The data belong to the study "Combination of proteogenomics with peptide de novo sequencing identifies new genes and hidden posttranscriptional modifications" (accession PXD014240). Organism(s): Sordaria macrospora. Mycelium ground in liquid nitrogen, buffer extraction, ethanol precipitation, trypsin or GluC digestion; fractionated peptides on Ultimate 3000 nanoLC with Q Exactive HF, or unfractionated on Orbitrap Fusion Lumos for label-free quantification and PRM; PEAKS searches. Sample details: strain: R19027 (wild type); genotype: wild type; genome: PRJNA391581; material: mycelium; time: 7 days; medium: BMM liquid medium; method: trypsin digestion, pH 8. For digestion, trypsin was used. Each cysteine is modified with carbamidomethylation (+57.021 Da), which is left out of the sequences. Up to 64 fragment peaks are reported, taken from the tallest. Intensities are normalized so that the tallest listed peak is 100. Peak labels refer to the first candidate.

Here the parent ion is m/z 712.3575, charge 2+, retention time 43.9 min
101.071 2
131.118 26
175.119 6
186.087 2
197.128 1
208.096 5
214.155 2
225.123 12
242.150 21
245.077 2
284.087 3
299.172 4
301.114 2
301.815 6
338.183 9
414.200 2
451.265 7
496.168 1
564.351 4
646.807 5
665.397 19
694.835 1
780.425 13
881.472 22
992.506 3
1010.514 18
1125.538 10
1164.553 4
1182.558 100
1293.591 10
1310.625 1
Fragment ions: [(175.12, "y1 +R"), (338.18, "y2 +Y"), (451.27, "y3 +L"), (564.35, "y4 +L"), (665.40, "y5 +T"), (780.43, "y6 +D"), (881.47, "y7 +T"), (1010.51, "y8 +E"), (1125.54, "y9 +D"), (1182.56, "y10 +G"), (1310.63, "y11 +Q"), (242.15, "b2 +LQ"), (299.17, "b3 +G"), (414.20, "b4 +D"), (992.51, "y8-18"), (1164.55, "y10-18"), (1293.59, "y11-17"), (646.81, "y11-18^2+"), (225.12, "b2-17"), (214.16, "a2"), (186.09, "internal-QG"), (245.08, "internal-DE"), (301.11, "internal-QGD"), (101.07, "immonium Q")]
Interpretation: LQGDETDTLLYR 0.99
Elemental formula: C61H98N16O23
Precursor error: +1.0 ppm
Matched intensity: 87%
Bonds covered: 11 of 11
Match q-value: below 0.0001
Source protein: HAM1-like N-terminal domain-containing protein (SMACR_08338, A0A8S8ZQS4)
Organism: Sordaria macrospora
Order taken from the database: none